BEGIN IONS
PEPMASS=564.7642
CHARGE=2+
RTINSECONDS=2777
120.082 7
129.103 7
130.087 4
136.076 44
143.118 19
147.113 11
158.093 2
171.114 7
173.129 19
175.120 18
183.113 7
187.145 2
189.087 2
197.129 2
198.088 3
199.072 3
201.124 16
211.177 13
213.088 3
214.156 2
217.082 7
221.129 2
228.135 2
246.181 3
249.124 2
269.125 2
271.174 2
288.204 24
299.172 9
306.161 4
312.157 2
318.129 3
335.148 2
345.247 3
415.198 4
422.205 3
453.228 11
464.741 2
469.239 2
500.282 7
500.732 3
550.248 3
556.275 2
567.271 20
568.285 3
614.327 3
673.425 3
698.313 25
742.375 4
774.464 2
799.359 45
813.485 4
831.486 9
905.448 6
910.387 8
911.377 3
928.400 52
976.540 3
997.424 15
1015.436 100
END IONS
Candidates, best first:
1. ISETMNFMR | 99%
Mods: none
Formula: C47H77N13O15S2
Error: +3.1 ppm
Share of listed intensity explained: 62%
Bonds covered: 8 of 8
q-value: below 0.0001
Taxon: Brucella abortus
Precursor neutral mass: 1127.514 Da
Residues whose order the peaks leave open: none
What each peak is:
imm(F): 120.082
y1-NH3: 158.093
a2: 173.129
y1: 175.120
b2-H2O: 183.113
SE-CO internal: 189.087
SE-H2O internal: 199.072
b2: 201.124
SE internal: 217.082
y2: 306.161
b3-H2O: 312.157
SET internal: 318.129
y3: 453.228
y4-NH3: 550.248
y4: 567.271
y5: 698.313
y6: 799.359
y7-H2O: 910.387
y7-NH3: 911.377
y7: 928.400
y8-H2O: 997.424
y8: 1015.436
Likely interfering peptide: NSNVC(+57.02)VLYQNPDLR (3+), giving y2 288.204, b4 415.198, y4 500.282, y5 614.327, y7 905.448

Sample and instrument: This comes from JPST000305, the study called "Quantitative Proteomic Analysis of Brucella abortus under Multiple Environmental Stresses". The sample derives from Brucella abortus. The sample: strain: 104-M; material: cells. The digesting enzyme was trypsin. Instrument used: Q Exactive.